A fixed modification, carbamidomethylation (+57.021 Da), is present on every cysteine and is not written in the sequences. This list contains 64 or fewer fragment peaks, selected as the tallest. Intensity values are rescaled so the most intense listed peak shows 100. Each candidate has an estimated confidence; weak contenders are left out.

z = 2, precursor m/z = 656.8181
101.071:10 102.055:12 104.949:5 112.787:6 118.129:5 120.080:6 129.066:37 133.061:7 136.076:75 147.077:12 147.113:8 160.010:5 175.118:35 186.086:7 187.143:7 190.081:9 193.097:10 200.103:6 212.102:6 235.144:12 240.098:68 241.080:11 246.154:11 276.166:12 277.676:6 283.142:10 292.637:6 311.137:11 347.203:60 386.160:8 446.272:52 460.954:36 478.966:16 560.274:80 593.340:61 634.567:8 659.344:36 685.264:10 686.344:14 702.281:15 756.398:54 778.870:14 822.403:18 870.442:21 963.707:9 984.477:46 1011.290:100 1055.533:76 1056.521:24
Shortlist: {"EQANNYFVATR": 0.99}
Modified residues: none
Molecular formula: C57H85N17O19
Theoretical neutral mass: 1311.6208 Da
Matched intensity: 54%
Backbone bonds with an ion: 9 of 10
Stretches of unproven order: E1-Q2
Peak identities:
101.071 10 Q immonium
102.055 12 a1
104.949 5 n/a
112.787 6 n/a
118.129 5 n/a
120.080 6 F immonium
129.066 37 n/a
133.061 7 n/a
136.076 75 Y immonium
147.077 12 n/a
147.113 8 n/a
160.010 5 n/a
175.118 35 y1
186.086 7 internal AN
187.143 7 n/a
190.081 9 n/a
193.097 10 n/a
200.103 6 internal QA
212.102 6 n/a
235.144 12 n/a
240.098 68 b2-H2O
241.080 11 b2-NH3
246.154 11 n/a
276.166 12 y2
277.676 6 n/a
283.142 10 n/a
292.637 6 n/a
311.137 11 b3-H2O
347.203 60 y3
386.160 8 n/a
446.272 52 y4
460.954 36 n/a
478.966 16 n/a
560.274 80 n/a
593.340 61 y5
634.567 8 n/a
659.344 36 n/a
685.264 10 n/a
686.344 14 n/a
702.281 15 b6-H2O
756.398 54 y6
778.870 14 n/a
822.403 18 n/a
870.442 21 y7
963.707 9 n/a
984.477 46 y8
1011.290 100 n/a
1055.533 76 y9
1056.521 24 n/a

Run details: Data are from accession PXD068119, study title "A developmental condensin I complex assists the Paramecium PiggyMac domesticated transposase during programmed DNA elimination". This one is from Paramecium tetraurelia. The proteins were cleaved with trypsin. Which instrument? timsTOF Pro 2.